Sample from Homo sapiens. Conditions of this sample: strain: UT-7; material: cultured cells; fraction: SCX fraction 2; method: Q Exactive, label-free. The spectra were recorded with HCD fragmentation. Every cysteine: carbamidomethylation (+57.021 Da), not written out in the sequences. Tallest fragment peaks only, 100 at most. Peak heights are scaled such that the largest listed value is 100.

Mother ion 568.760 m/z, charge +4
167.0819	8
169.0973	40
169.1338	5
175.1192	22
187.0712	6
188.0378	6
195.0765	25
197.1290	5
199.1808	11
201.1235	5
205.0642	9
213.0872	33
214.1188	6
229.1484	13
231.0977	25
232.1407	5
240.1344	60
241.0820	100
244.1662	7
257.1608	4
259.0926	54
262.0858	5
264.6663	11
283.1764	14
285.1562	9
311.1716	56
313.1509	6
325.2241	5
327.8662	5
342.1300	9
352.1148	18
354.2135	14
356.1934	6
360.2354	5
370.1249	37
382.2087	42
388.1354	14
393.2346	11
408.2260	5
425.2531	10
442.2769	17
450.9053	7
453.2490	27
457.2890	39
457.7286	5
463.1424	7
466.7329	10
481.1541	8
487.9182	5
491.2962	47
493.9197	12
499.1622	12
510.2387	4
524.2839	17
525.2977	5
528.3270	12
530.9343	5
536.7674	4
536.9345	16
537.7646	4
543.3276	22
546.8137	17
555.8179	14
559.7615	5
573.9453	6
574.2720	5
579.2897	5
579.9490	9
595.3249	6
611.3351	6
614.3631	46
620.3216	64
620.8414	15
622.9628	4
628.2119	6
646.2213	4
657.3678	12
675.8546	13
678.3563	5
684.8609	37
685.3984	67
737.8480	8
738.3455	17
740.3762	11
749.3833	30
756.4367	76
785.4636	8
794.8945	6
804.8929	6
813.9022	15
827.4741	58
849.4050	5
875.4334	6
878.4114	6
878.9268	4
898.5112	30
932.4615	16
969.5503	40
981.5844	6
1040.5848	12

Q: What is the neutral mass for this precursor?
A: Using (m/z − 1.00728) × 4, the mass is 2271.011 Da.

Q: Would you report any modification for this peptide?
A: Nope.

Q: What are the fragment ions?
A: 175.1192: y1+, 360.2354: y3+, 457.2890: y4+, 229.1484: y4++, 528.3270: y5+, 264.6663: y5++, 657.3678: y6+, 785.4636: y7+, 393.2346: y7++, 981.5844: y9+, 491.2962: y9++, 327.8662: y9+++, 555.8179: y10++, 684.8609: y12++, 749.3833: y13++, 813.9022: y14++, 259.0926: b2+, 388.1354: b3+, 646.2213: b5+, 546.8137: y10-H2O++, 611.3351: y11-H2O++, 675.8546: y12-H2O++, 740.3762: y13-H2O++, 804.8929: y14-H2O++, 241.0820: b2-H2O+, 370.1249: b3-H2O+, 499.1622: b4-H2O+, 628.2119: b5-H2O+, 231.0977: a2+, 283.1764: int. PGK, 325.2241: int. PVK, 354.2135: int. APGK

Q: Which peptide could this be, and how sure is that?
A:
#1 EEEEEEEEEEPVKEAPGKR, confident

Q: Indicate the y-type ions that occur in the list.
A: y1, y3, y4, y5, y6, y7, y9, y10, y12, y13 and y14.

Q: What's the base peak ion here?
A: The ion b2-H2O+ gives the peak at m/z 241.0820; it corresponds to the first 2 residues (EE), charge 1+ after loss of water.

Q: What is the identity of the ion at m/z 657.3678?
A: The ion y6+ gives the peak at m/z 657.3678; it corresponds to the last 6 residues (EAPGKR), charge 1+.

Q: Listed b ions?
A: b2, b3 and b5.